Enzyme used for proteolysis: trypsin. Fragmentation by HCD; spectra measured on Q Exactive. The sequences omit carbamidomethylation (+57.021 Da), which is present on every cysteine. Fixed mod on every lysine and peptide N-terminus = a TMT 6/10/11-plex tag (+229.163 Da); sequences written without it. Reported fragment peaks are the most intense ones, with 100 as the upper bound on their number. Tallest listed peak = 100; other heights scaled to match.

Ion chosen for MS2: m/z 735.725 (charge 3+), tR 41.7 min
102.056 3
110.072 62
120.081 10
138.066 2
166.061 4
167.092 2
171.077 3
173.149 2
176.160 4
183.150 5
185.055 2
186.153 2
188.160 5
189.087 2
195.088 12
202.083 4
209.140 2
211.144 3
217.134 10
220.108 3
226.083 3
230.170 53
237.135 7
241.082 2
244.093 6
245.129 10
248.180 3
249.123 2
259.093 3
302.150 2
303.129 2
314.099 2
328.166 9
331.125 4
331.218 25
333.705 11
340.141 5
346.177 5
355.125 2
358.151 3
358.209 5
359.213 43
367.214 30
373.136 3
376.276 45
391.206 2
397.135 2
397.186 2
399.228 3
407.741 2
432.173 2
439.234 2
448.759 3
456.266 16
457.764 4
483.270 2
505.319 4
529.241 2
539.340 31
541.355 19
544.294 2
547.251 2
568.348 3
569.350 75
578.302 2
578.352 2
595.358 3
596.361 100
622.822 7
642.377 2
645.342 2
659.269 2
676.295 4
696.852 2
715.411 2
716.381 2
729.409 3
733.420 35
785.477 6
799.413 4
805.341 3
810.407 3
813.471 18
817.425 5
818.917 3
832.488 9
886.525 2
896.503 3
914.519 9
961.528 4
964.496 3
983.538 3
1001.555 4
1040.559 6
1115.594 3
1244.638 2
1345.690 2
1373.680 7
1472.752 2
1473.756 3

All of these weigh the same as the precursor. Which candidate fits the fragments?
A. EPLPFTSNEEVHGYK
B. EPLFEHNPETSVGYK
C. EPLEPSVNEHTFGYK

Final answer: A, EPLPFTSNEEVHGYK. b and y ions that find a matching peak: 19 for A, 7 for B and 7 for C.

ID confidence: 99%
Fragment ions:
ion	m/z
y3	596.361
b3	569.350
immonium H	110.072
whole tag	230.170
y1	376.276
b1	359.213
y4	733.420
y2	539.340
y4^2	367.214
a1	331.218
a3	541.355
b5	813.471
b2	456.266
int HG	195.088
immonium F	120.081
int PF-CO	217.134
int PF	245.129
y5	832.488
int PFT-H2O	328.166
b6	914.519
int VH	237.135
b10	1373.680
int NE	244.093
a5	785.477
int PL-CO	183.150
int PFT	346.177
int PFTSNE	676.295
int SN	202.083
y6	961.528
int SNE	331.125
b7	1001.555
int NE-H2O	226.083
b7-H2O	983.538
int PL	211.144
int TS-H2O	171.077
int NEE	373.136
immonium E	102.056
b8	1115.594
b6-H2O	896.503
y12^2	818.917
int EE	259.093
b11+i	1473.756
int HGY	358.151
y12-NH3^2	810.407
int HG-CO	167.092
int TSNE	432.173
int VH-CO	209.140
b9	1244.638
b11	1472.752
int FT	249.123
int PFTSN	547.251
y10^2	696.852
y3-H2O	578.352
int TSN	303.129
a10	1345.690
a6	886.525
int TS	189.087
int EE-H2O	241.082
int NEE-H2O	355.125
y4-H2O	715.411